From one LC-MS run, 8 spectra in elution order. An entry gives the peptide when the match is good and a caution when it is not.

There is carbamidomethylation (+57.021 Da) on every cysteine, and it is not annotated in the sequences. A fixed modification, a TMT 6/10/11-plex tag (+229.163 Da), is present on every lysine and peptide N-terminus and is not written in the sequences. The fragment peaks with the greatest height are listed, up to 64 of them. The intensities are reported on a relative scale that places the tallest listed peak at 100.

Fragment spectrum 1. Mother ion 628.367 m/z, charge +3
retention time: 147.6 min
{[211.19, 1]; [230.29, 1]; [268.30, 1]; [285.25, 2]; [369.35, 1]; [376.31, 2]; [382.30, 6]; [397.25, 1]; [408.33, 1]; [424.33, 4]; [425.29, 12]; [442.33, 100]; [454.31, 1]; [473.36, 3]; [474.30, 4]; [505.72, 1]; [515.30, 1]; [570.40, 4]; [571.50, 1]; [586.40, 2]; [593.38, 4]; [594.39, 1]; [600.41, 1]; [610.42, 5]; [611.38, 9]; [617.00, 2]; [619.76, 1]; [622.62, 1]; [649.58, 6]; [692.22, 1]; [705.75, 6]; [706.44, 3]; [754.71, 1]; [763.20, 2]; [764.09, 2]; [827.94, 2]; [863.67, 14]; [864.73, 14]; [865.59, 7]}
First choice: EDAVLYLLEIPK with a sodium ion in place of a proton (+21.982 Da); the site is not settled
How sure: 40%
Peak assignments:
{[211.19, 1] unknown; [230.29, 1] unknown; [268.30, 1] unknown; [285.25, 2] unknown; [369.35, 1] unknown; [376.31, 2] unknown; [382.30, 6] unknown; [397.25, 1] unknown; [408.33, 1] unknown; [424.33, 4] unknown; [425.29, 12] unknown; [442.33, 100] unknown; [454.31, 1] unknown; [473.36, 3] y2; [474.30, 4] b2; [505.72, 1] unknown; [515.30, 1] unknown; [570.40, 4] unknown; [571.50, 1] unknown; [586.40, 2] unknown; [593.38, 4] unknown; [594.39, 1] unknown; [600.41, 1] unknown; [610.42, 5] unknown; [611.38, 9] y8-H2O^2; [617.00, 2] unknown; [619.76, 1] unknown; [622.62, 1] unknown; [649.58, 6] b9^2; [692.22, 1] unknown; [705.75, 6] unknown; [706.44, 3] unknown; [754.71, 1] unknown; [763.20, 2] y11^2; [764.09, 2] unknown; [827.94, 2] unknown; [863.67, 14] unknown; [864.73, 14] unknown; [865.59, 7] unknown}

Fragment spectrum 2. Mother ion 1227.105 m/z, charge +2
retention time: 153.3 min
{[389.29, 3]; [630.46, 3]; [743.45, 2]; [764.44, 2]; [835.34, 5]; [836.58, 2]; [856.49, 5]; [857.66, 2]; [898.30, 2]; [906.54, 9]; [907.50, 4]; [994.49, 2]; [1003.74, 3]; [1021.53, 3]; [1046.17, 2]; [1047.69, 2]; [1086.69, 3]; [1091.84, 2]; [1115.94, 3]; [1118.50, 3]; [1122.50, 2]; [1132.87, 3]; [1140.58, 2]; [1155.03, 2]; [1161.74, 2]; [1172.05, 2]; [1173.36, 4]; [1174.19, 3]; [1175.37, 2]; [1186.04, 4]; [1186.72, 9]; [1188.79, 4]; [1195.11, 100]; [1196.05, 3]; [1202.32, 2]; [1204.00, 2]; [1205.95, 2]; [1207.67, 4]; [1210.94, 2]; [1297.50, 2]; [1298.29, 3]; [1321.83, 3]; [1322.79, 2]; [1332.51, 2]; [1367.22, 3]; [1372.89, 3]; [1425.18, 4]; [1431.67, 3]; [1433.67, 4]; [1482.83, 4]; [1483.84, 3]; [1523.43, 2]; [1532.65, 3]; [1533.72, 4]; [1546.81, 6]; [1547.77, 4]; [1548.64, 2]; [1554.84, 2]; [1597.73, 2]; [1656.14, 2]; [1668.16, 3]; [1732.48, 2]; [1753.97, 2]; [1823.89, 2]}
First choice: LASEILM[+15.9949]QNWDAAMEDLTR picked at isotope +1
How sure: 85%
Peak assignments:
{[389.29, 3] y3; [630.46, 3] b4; [743.45, 2] b5; [764.44, 2] y6; [835.34, 5] y7; [836.58, 2] unknown; [856.49, 5] b6; [857.66, 2] b6 M+1; [898.30, 2] unknown; [906.54, 9] y8; [907.50, 4] y8 M+1; [994.49, 2] unknown; [1003.74, 3] b7; [1021.53, 3] y9; [1046.17, 2] unknown; [1047.69, 2] unknown; [1086.69, 3] unknown; [1091.84, 2] unknown; [1115.94, 3] unknown; [1118.50, 3] unknown; [1122.50, 2] unknown; [1132.87, 3] unknown; [1140.58, 2] unknown; [1155.03, 2] unknown; [1161.74, 2] unknown; [1172.05, 2] unknown; [1173.36, 4] unknown; [1174.19, 3] unknown; [1175.37, 2] unknown; [1186.04, 4] unknown; [1186.72, 9] unknown; [1188.79, 4] unknown; [1195.11, 100] unknown; [1196.05, 3] unknown; [1202.32, 2] unknown; [1204.00, 2] unknown; [1205.95, 2] unknown; [1207.67, 4] y10; [1210.94, 2] unknown; [1297.50, 2] unknown; [1298.29, 3] unknown; [1321.83, 3] y11; [1322.79, 2] y11 M+1; [1332.51, 2] unknown; [1367.22, 3] unknown; [1372.89, 3] unknown; [1425.18, 4] unknown; [1431.67, 3] unknown; [1433.67, 4] unknown; [1482.83, 4] unknown; [1483.84, 3] unknown; [1523.43, 2] unknown; [1532.65, 3] unknown; [1533.72, 4] unknown; [1546.81, 6] b11; [1547.77, 4] b11 M+1; [1548.64, 2] unknown; [1554.84, 2] unknown; [1597.73, 2] unknown; [1656.14, 2] unknown; [1668.16, 3] unknown; [1732.48, 2] unknown; [1753.97, 2] unknown; [1823.89, 2] unknown}

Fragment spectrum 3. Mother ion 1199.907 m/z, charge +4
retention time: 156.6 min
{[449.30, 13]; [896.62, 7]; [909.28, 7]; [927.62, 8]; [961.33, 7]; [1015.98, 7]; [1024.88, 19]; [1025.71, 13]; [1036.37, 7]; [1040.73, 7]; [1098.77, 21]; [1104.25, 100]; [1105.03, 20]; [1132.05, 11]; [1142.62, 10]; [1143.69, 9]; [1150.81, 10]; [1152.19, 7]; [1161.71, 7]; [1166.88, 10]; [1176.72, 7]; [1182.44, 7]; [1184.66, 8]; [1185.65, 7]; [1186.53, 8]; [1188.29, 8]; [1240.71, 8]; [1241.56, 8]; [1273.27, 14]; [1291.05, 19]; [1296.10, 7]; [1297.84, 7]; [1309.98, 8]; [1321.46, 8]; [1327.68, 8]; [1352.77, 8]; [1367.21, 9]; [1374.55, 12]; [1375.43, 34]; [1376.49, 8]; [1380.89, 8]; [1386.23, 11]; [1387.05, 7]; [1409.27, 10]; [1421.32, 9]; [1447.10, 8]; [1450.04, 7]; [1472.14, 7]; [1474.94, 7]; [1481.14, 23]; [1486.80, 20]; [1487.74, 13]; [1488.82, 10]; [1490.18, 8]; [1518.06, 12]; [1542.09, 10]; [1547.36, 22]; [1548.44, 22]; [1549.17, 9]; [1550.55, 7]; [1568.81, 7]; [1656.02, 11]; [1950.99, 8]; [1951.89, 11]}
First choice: QTINQLLAEMDGFKPNEGVIIIGATNFPEALDNALIRPGR picked at isotope +2
How sure: 70%
Other candidates: QTINQLLAEMDGFKPN[+0.9840]EGVIIIGATNFPEALDNALIRPGR picked at isotope +1 (10%)
Either deamidation, or the instrument picked a heavier isotope.
Peak assignments (first sequence):
{[449.30, 13] unknown; [896.62, 7] y8; [909.28, 7] unknown; [927.62, 8] b6; [961.33, 7] unknown; [1015.98, 7] unknown; [1024.88, 19] b14^2; [1025.71, 13] unknown; [1036.37, 7] unknown; [1040.73, 7] b7; [1098.77, 21] unknown; [1104.25, 100] unknown; [1105.03, 20] unknown; [1132.05, 11] unknown; [1142.62, 10] unknown; [1143.69, 9] unknown; [1150.81, 10] unknown; [1152.19, 7] unknown; [1161.71, 7] unknown; [1166.88, 10] y22-H2O^2; [1176.72, 7] unknown; [1182.44, 7] unknown; [1184.66, 8] unknown; [1185.65, 7] unknown; [1186.53, 8] unknown; [1188.29, 8] unknown; [1240.71, 8] b9; [1241.56, 8] unknown; [1273.27, 14] unknown; [1291.05, 19] unknown; [1296.10, 7] unknown; [1297.84, 7] unknown; [1309.98, 8] unknown; [1321.46, 8] unknown; [1327.68, 8] unknown; [1352.77, 8] unknown; [1367.21, 9] unknown; [1374.55, 12] y26^2; [1375.43, 34] unknown; [1376.49, 8] unknown; [1380.89, 8] unknown; [1386.23, 11] b21^2; [1387.05, 7] unknown; [1409.27, 10] unknown; [1421.32, 9] unknown; [1447.10, 8] unknown; [1450.04, 7] unknown; [1472.14, 7] unknown; [1474.94, 7] unknown; [1481.14, 23] unknown; [1486.80, 20] b11; [1487.74, 13] b11 M+1; [1488.82, 10] unknown; [1490.18, 8] unknown; [1518.06, 12] unknown; [1542.09, 10] unknown; [1547.36, 22] unknown; [1548.44, 22] unknown; [1549.17, 9] unknown; [1550.55, 7] unknown; [1568.81, 7] y14; [1656.02, 11] unknown; [1950.99, 8] unknown; [1951.89, 11] unknown}

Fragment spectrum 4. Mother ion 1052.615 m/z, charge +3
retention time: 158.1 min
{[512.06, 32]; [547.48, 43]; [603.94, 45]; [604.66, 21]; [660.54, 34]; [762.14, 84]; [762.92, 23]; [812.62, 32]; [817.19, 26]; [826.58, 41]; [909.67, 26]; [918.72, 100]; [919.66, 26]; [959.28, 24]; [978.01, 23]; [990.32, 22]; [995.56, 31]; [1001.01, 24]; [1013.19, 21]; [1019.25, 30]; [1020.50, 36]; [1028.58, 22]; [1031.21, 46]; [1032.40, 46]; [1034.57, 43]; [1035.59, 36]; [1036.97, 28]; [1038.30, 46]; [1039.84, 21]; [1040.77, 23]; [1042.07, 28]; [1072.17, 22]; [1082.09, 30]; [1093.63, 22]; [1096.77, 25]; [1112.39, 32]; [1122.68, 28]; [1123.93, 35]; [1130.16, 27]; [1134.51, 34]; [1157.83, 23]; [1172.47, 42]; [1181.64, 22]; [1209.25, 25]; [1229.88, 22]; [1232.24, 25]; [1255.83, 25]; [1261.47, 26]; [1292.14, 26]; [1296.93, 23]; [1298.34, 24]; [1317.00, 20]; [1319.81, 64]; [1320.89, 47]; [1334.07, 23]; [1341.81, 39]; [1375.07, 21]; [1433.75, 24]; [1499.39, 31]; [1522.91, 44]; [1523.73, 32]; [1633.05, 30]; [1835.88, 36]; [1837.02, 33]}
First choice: not identified

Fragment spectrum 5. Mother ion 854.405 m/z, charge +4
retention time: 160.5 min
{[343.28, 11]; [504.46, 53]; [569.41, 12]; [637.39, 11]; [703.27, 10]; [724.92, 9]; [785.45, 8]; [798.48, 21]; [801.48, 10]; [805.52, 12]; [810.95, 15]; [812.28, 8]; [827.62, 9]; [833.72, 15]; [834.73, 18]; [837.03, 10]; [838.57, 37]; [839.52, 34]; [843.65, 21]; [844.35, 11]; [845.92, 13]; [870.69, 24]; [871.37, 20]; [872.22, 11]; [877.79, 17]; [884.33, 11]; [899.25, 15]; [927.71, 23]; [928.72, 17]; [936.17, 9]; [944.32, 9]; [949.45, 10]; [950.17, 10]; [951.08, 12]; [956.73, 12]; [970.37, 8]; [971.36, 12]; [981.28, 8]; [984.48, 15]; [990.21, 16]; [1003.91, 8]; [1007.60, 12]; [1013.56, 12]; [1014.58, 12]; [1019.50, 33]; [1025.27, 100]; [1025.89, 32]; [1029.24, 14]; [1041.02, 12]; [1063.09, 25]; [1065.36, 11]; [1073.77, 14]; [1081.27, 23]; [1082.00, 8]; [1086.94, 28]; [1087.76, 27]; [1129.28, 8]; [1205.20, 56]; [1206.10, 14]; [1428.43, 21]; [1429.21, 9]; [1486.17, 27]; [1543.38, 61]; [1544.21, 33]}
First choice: LPESENLQEFWDNLIGGVDMVTDDDRR plus a sodium ion in place of a proton (+21.982 Da), site not determined
How sure: 40%
Peak assignments:
{[343.28, 11] b1; [504.46, 53] y8^2; [569.41, 12] b3; [637.39, 11] unknown; [703.27, 10] unknown; [724.92, 9] y13^2; [785.45, 8] b5; [798.48, 21] unknown; [801.48, 10] unknown; [805.52, 12] unknown; [810.95, 15] unknown; [812.28, 8] unknown; [827.62, 9] unknown; [833.72, 15] unknown; [834.73, 18] unknown; [837.03, 10] unknown; [838.57, 37] y15^2; [839.52, 34] unknown; [843.65, 21] unknown; [844.35, 11] unknown; [845.92, 13] unknown; [870.69, 24] unknown; [871.37, 20] unknown; [872.22, 11] unknown; [877.79, 17] unknown; [884.33, 11] unknown; [899.25, 15] unknown; [927.71, 23] b13^2; [928.72, 17] unknown; [936.17, 9] unknown; [944.32, 9] unknown; [949.45, 10] unknown; [950.17, 10] unknown; [951.08, 12] unknown; [956.73, 12] unknown; [970.37, 8] unknown; [971.36, 12] unknown; [981.28, 8] unknown; [984.48, 15] unknown; [990.21, 16] unknown; [1003.91, 8] unknown; [1007.60, 12] y8; [1013.56, 12] unknown; [1014.58, 12] unknown; [1019.50, 33] unknown; [1025.27, 100] y26^3; [1025.89, 32] unknown; [1029.24, 14] unknown; [1041.02, 12] unknown; [1063.09, 25] unknown; [1065.36, 11] unknown; [1073.77, 14] y18^2; [1081.27, 23] unknown; [1082.00, 8] unknown; [1086.94, 28] unknown; [1087.76, 27] unknown; [1129.28, 8] y19-H2O^2; [1205.20, 56] unknown; [1206.10, 14] unknown; [1428.43, 21] unknown; [1429.21, 9] unknown; [1486.17, 27] unknown; [1543.38, 61] unknown; [1544.21, 33] unknown}

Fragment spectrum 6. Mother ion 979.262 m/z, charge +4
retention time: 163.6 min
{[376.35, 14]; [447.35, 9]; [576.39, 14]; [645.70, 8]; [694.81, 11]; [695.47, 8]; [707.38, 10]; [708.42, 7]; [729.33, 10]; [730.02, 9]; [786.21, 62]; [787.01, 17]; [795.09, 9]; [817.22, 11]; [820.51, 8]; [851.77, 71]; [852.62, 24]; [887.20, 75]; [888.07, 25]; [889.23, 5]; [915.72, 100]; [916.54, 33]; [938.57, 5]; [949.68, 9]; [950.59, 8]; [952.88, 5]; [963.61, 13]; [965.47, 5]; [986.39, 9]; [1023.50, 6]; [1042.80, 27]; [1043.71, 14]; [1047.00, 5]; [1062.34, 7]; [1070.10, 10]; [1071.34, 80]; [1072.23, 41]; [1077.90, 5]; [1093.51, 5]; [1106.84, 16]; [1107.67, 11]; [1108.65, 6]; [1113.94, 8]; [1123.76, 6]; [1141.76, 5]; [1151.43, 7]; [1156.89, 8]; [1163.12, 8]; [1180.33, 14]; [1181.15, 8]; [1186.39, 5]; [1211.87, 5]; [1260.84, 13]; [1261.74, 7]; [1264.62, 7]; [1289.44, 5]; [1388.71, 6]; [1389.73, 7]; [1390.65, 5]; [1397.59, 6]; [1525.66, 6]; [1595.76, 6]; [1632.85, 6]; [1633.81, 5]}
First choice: DLDQASMEAVVSLLAGLPLQPEEGDGVELMEAK picked at isotope +1
How sure: 90%
Peak assignments:
{[376.35, 14] y1; [447.35, 9] y2; [576.39, 14] y3; [645.70, 8] unknown; [694.81, 11] unknown; [695.47, 8] unknown; [707.38, 10] y4; [708.42, 7] unknown; [729.33, 10] unknown; [730.02, 9] unknown; [786.21, 62] unknown; [787.01, 17] unknown; [795.09, 9] b13^2; [817.22, 11] y13^2; [820.51, 8] y5; [851.77, 71] b14^2; [852.62, 24] unknown; [887.20, 75] b15^2; [888.07, 25] unknown; [889.23, 5] unknown; [915.72, 100] b16^2; [916.54, 33] unknown; [938.57, 5] unknown; [949.68, 9] y6; [950.59, 8] unknown; [952.88, 5] unknown; [963.61, 13] unknown; [965.47, 5] unknown; [986.39, 9] y16^2; [1023.50, 6] unknown; [1042.80, 27] y17^2; [1043.71, 14] unknown; [1047.00, 5] unknown; [1062.34, 7] unknown; [1070.10, 10] unknown; [1071.34, 80] y18^2; [1072.23, 41] unknown; [1077.90, 5] unknown; [1093.51, 5] unknown; [1106.84, 16] y19^2; [1107.67, 11] unknown; [1108.65, 6] unknown; [1113.94, 8] unknown; [1123.76, 6] unknown; [1141.76, 5] unknown; [1151.43, 7] unknown; [1156.89, 8] unknown; [1163.12, 8] y20^2; [1180.33, 14] unknown; [1181.15, 8] unknown; [1186.39, 5] unknown; [1211.87, 5] unknown; [1260.84, 13] unknown; [1261.74, 7] unknown; [1264.62, 7] unknown; [1289.44, 5] unknown; [1388.71, 6] unknown; [1389.73, 7] y11-NH3; [1390.65, 5] y11-NH3 M+1; [1397.59, 6] unknown; [1525.66, 6] unknown; [1595.76, 6] unknown; [1632.85, 6] y13; [1633.81, 5] y13 M+1}

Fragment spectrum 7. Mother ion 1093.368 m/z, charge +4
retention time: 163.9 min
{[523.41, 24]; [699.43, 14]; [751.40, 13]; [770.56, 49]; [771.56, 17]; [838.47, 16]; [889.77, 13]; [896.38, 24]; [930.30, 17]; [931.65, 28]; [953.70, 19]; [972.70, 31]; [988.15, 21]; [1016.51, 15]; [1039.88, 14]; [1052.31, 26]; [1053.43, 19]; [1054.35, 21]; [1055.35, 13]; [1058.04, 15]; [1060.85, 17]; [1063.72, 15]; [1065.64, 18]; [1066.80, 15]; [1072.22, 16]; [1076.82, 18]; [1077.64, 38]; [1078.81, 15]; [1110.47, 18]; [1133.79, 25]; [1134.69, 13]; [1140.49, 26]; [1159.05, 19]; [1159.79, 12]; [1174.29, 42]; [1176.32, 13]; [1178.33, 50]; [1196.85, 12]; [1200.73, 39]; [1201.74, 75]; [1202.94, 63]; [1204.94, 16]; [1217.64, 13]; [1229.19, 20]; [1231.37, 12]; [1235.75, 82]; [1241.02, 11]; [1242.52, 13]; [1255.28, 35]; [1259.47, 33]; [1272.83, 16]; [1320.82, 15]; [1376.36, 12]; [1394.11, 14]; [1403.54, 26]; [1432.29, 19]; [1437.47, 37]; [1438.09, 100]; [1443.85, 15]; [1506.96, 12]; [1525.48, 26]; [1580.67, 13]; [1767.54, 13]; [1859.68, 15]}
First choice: LSVVAAPPVGSIGECSVISTIQLADQVLPHLLEVDRK picked at isotope +1
How sure: 90%
Peak assignments:
{[523.41, 24] unknown; [699.43, 14] b5; [751.40, 13] unknown; [770.56, 49] b6; [771.56, 17] b6 M+1; [838.47, 16] y12^2; [889.77, 13] unknown; [896.38, 24] unknown; [930.30, 17] unknown; [931.65, 28] y14^2; [953.70, 19] unknown; [972.70, 31] unknown; [988.15, 21] y15^2; [1016.51, 15] unknown; [1039.88, 14] unknown; [1052.31, 26] y16^2; [1053.43, 19] unknown; [1054.35, 21] unknown; [1055.35, 13] unknown; [1058.04, 15] unknown; [1060.85, 17] unknown; [1063.72, 15] b9; [1065.64, 18] unknown; [1066.80, 15] unknown; [1072.22, 16] unknown; [1076.82, 18] unknown; [1077.64, 38] b20^2; [1078.81, 15] unknown; [1110.47, 18] unknown; [1133.79, 25] unknown; [1134.69, 13] unknown; [1140.49, 26] unknown; [1159.05, 19] y18^2; [1159.79, 12] unknown; [1174.29, 42] unknown; [1176.32, 13] unknown; [1178.33, 50] unknown; [1196.85, 12] unknown; [1200.73, 39] y31^3; [1201.74, 75] unknown; [1202.94, 63] unknown; [1204.94, 16] unknown; [1217.64, 13] unknown; [1229.19, 20] unknown; [1231.37, 12] unknown; [1235.75, 82] unknown; [1241.02, 11] unknown; [1242.52, 13] unknown; [1255.28, 35] unknown; [1259.47, 33] y20^2; [1272.83, 16] unknown; [1320.82, 15] b12; [1376.36, 12] unknown; [1394.11, 14] unknown; [1403.54, 26] unknown; [1432.29, 19] y23^2; [1437.47, 37] unknown; [1438.09, 100] unknown; [1443.85, 15] unknown; [1506.96, 12] b14; [1525.48, 26] y25^2; [1580.67, 13] unknown; [1767.54, 13] unknown; [1859.68, 15] unknown}

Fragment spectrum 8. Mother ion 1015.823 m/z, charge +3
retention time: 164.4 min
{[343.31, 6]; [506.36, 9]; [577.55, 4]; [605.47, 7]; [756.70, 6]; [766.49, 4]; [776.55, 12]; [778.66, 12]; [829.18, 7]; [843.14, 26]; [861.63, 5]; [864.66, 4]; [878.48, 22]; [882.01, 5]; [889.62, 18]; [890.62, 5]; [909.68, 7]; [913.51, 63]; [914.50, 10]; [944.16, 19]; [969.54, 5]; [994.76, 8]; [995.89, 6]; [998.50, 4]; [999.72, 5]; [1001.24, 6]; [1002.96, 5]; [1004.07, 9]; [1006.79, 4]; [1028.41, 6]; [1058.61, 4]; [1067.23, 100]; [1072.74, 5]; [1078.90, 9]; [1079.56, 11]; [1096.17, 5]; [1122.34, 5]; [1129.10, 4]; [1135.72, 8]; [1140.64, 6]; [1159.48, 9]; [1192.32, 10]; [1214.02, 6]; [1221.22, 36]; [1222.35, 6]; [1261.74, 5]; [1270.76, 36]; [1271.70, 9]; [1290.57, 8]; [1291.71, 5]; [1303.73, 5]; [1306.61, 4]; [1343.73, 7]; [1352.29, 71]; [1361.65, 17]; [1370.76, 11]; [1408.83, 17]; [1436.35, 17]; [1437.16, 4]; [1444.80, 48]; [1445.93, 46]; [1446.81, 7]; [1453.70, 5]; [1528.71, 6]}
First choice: LYVGNIPFGITEEAMMDFFNAQMR and a sodium ion in place of a proton (+21.982 Da), position not fixed by the fragments
How sure: 90%
Peak assignments:
{[343.31, 6] b1; [506.36, 9] b2; [577.55, 4] a3; [605.47, 7] b3; [756.70, 6] unknown; [766.49, 4] y6; [776.55, 12] b5; [778.66, 12] b12^2; [829.18, 7] unknown; [843.14, 26] b13^2; [861.63, 5] a6; [864.66, 4] unknown; [878.48, 22] b14^2; [882.01, 5] unknown; [889.62, 18] b6; [890.62, 5] b6 M+1; [909.68, 7] unknown; [913.51, 63] y7; [914.50, 10] y7 M+1; [944.16, 19] b15^2; [969.54, 5] b7-NH3; [994.76, 8] unknown; [995.89, 6] unknown; [998.50, 4] unknown; [999.72, 5] unknown; [1001.24, 6] unknown; [1002.96, 5] unknown; [1004.07, 9] unknown; [1006.79, 4] unknown; [1028.41, 6] y8; [1058.61, 4] unknown; [1067.23, 100] b17^2; [1072.74, 5] unknown; [1078.90, 9] y18^2; [1079.56, 11] unknown; [1096.17, 5] unknown; [1122.34, 5] unknown; [1129.10, 4] unknown; [1135.72, 8] y19^2; [1140.64, 6] b18^2; [1159.48, 9] y9; [1192.32, 10] unknown; [1214.02, 6] unknown; [1221.22, 36] y21^2; [1222.35, 6] unknown; [1261.74, 5] y22-H2O^2; [1270.76, 36] y22^2; [1271.70, 9] unknown; [1290.57, 8] y10; [1291.71, 5] y10 M+1; [1303.73, 5] b10; [1306.61, 4] b21^2; [1343.73, 7] unknown; [1352.29, 71] y23^2; [1361.65, 17] y11; [1370.76, 11] b22^2; [1408.83, 17] unknown; [1436.35, 17] b23^2; [1437.16, 4] unknown; [1444.80, 48] unknown; [1445.93, 46] unknown; [1446.81, 7] unknown; [1453.70, 5] unknown; [1528.71, 6] unknown}

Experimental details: The sample derives from Homo sapiens. The proteins had been digested by trypsin. Fragmentation was carried out by CID, with Orbitrap Fusion Lumos as the instrument. Fragment tolerance: 0.5 m/z.